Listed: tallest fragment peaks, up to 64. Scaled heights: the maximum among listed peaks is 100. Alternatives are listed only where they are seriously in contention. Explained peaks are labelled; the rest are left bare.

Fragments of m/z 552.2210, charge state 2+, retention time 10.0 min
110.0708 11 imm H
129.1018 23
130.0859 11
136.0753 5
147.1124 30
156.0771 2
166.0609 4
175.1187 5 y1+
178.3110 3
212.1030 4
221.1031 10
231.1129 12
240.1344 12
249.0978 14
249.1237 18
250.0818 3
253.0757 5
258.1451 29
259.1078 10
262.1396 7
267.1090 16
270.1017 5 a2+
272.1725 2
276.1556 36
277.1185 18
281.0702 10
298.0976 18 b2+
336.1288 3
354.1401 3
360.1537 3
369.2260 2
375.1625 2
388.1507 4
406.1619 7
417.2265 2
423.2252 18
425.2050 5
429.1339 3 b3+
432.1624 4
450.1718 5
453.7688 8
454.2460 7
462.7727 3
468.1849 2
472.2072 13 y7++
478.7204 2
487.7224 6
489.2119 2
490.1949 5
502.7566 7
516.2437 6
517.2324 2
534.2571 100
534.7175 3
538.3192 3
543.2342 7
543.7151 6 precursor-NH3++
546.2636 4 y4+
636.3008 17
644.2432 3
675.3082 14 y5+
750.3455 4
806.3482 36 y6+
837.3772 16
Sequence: C(+57.02)HMEENQR
How sure: firm
Mods: carbamidomethylation on C1 | Share of listed intensity explained: 17% | Bond coverage: 5 of 7 | Measured neutral mass: 1102.427 Da
Likely co-fragmented peptide: EHSNPNYDK, charge 2, m/z 552.24; its peaks: y1+ 147.1124, y2+ 262.1396, b2+ 267.1090, b3+ 354.1401, y3+ 425.2050, b4+ 468.1849, y5+ 636.3008, y6+ 750.3455, y7+ 837.3772

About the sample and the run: The biological material was derived from Homo sapiens. Sample conditions: strain: HEK293T; material: cells; genotype: control vector; treatment: control (empty vector); extract: anti-Flag immunoprecipitation. Cleavage enzyme: trypsin. The mass spectrometer used was Orbitrap Fusion Lumos, with HCD as the fragmentation method.